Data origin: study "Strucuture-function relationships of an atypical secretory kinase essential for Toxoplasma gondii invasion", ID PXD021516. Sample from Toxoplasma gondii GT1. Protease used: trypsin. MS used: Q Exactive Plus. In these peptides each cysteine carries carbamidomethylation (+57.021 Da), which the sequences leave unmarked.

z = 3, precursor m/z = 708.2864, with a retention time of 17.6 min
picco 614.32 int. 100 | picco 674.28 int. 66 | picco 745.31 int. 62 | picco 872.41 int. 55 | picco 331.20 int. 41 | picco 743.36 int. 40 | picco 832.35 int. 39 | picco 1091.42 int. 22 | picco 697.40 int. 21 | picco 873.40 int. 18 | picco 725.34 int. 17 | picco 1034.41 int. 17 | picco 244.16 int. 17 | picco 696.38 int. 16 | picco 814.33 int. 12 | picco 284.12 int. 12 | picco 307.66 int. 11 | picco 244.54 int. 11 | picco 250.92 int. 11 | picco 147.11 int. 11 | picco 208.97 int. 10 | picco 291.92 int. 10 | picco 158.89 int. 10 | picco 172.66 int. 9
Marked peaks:
147.11: y1
244.16: y2
284.12: PAD internal
307.66: y6²⁺
331.20: y3
614.32: y6
674.28: b6
725.34: y7-H2O
743.36: y7
745.31: b7
814.33: b8-H2O
832.35: b8
872.41: y8
1034.41: b10
1091.42: b11
Likeliest peptide: RGEDSEASSDGCEEPADSPK
Estimated probability: 99%
Mods: only the fixed ones | Chemical formula: C81H127N25O40S | Calculated monoisotopic mass: 2121.8393 Da | Precursor error: -0.9 ppm | Precursor neutral mass: 2121.837 Da